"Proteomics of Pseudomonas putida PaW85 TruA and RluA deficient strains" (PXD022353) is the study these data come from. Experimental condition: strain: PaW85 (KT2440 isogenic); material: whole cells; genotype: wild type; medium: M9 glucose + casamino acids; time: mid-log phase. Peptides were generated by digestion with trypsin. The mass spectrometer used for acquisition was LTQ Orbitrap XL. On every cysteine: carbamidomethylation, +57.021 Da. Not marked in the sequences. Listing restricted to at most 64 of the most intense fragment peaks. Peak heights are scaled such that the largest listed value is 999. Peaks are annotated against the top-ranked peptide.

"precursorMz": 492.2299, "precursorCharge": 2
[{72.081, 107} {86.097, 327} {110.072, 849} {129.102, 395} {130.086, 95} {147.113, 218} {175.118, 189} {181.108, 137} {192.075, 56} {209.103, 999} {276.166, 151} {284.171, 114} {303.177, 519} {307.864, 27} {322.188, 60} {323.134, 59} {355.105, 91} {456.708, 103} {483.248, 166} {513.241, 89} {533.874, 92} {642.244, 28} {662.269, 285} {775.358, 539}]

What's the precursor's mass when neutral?
Multiplying (m/z − 1.00728) by 2 gives a neutral mass of 982.445 Da.

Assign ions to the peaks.
imm(L/I) 86.097 | imm(H) 110.072 | y1 175.118 | a2 181.108 | b2 209.103 | y2 303.177 | b3 322.188 | y7^2+ 456.708 | y5 662.269 | y6 775.358

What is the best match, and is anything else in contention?
AHLEDDQR (99%)

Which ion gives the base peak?
The peak at m/z 209.103 is assigned to b2, which represents the first 2 residues (AH), charge 1+.

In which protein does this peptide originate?
Fused O(6)-alkylguanine DNA alkyltransferase-transcriptional activator (ada, Q88PZ2), residues 139 to 146.